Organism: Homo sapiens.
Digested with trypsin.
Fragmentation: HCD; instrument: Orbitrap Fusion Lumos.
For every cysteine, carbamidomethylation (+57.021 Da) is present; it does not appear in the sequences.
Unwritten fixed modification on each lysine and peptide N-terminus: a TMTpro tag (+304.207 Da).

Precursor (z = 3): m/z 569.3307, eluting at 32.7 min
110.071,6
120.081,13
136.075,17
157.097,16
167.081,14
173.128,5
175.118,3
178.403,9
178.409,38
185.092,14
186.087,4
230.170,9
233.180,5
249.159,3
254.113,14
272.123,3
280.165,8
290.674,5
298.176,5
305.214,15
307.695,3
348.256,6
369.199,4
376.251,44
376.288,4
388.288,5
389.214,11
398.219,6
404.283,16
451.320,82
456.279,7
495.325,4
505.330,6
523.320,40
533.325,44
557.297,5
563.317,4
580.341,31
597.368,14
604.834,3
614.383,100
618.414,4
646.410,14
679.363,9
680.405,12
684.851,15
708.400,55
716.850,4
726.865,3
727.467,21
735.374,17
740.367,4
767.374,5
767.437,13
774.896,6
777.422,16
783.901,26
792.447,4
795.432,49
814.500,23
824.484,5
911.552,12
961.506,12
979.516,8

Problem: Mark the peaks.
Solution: 451.320 [y1 +K]; 614.383 [y2 +Y]; 307.695 [y2^2]; 727.467 [y3 +L]; 814.500 [y4 +S]; 911.552 [y5 +P]; 456.279 [y5^2]; 376.251 [b1 +A]; 523.320 [b2 +F]; 580.341 [b3 +G]; 708.400 [b4 +Q]; 795.432 [b5 +S]; 979.516 [b7 +PS]; 777.422 [b5-H2O]; 961.506 [b7-H2O]; 348.256 [a1]; 495.325 [a2]; 680.405 [a4]; 767.437 [a5]; 157.097 [internal SP-CO]; 167.081 [internal SP-H2O]; 185.092 [internal SP]; 186.087 [internal GQ]; 254.113 [internal SPS-H2O]; 272.123 [internal SPS]; 280.165 [internal PSL-H2O]; 298.176 [internal PSL]; 120.081 [imm F]; 136.075 [imm Y]; 305.214 [cleaved tag]

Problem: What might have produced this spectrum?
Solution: AFGQSPSLYK (prob. 99%)

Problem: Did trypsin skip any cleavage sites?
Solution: There are none.

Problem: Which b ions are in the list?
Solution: b1, b2, b3, b4, b5 and b7.